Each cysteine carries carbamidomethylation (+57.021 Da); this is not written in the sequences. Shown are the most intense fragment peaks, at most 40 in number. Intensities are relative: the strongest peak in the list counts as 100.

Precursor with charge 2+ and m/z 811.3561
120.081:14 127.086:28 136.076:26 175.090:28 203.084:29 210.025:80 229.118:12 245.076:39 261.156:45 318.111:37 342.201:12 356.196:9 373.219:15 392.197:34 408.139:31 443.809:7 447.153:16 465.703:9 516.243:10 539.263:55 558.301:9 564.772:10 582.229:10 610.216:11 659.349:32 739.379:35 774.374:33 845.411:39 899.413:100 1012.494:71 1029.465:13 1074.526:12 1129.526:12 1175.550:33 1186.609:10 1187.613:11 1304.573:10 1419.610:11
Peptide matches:
* AMDEYICSIFMGGK (0.99)
Formula: C70H108N16O22S3 | Mass error: -0.6 ppm | Matched intensity: 61% | Bonds covered: 9 of 13 | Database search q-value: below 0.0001 | Organism: Caenorhabditis elegans | Measured neutral mass: 1620.698 Da
Peak assignments:
120.081 14 Imm-F
127.086 28 unknown
136.076 26 Imm-Y
175.090 28 a2
203.084 29 b2
210.025 80 unknown
229.118 12 unknown
245.076 39 internal-DE
261.156 45 y3
318.111 37 b3
342.201 12 unknown
356.196 9 unknown
373.219 15 unknown
392.197 34 y4
408.139 31 internal-DEY
443.809 7 unknown
447.153 16 b4
465.703 9 unknown
516.243 10 unknown
539.263 55 y5
558.301 9 unknown
564.772 10 unknown
582.229 10 unknown
610.216 11 b5
659.349 32 unknown
739.379 35 y7
774.374 33 unknown
845.411 39 unknown
899.413 100 y8
1012.494 71 y9
1029.465 13 unknown
1074.526 12 unknown
1129.526 12 unknown
1175.550 33 y10
1186.609 10 unknown
1187.613 11 unknown
1304.573 10 unknown
1419.610 11 unknown

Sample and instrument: The sample was taken from Caenorhabditis elegans. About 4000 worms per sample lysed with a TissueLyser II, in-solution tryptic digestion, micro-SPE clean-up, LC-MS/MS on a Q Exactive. Sample details: material: whole worms; extract: tryptic digest of worm lysate. The digestion used trypsin. Tandem mass spectra were obtained on Q Exactive.